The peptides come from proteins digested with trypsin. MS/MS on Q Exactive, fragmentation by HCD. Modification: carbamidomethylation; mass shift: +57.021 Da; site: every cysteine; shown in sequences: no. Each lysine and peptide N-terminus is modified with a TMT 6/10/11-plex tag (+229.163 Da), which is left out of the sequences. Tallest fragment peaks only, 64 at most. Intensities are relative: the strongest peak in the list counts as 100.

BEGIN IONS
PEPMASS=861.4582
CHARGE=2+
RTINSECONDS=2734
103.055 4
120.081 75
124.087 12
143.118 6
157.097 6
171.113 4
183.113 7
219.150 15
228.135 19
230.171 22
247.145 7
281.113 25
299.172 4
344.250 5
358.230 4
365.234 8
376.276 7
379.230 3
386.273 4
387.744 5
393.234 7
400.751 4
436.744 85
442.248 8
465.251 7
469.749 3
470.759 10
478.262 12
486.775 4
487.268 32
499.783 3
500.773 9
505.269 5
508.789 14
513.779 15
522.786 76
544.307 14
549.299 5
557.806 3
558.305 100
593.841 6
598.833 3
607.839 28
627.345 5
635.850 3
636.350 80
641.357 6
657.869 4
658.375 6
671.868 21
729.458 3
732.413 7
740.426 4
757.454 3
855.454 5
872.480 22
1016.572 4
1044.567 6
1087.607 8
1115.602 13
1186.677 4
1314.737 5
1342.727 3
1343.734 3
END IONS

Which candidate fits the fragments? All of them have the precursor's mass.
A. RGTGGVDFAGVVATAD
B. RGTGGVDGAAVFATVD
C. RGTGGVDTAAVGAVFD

Option: C; peptide: RGTGGVDTAAVGAVFD. Matched b and y ions stand at 4 for A, 6 for B and 13 for C.

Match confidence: firm
Assignments: 120.081 Imm-F; 143.118 internal-AV-28; 157.097 internal-GV; 171.113 internal-AV; 219.150 internal-VF-28; 228.135 internal-AVG; 230.171 cleaved tag; 247.145 internal-VF; 281.113 y2; 299.172 internal-AAVG; 386.273 b1; 478.262 b8-18(2+); 487.268 b8(2+); 513.779 b9-18(2+); 522.786 b9(2+); 549.299 b10-18(2+); 558.305 b10(2+); 598.833 b11-18(2+); 607.839 b11(2+); 627.345 b12-18(2+); 636.350 b12(2+); 641.357 b5-17; 671.868 b13(2+); 729.458 a6; 740.426 b6-17; 757.454 b6; 855.454 b7-17; 872.480 b7; 1016.572 a9; 1044.567 b9; 1087.607 a10; 1115.602 b10; 1314.737 a13; 1342.727 b13; 1343.734 b13 iso1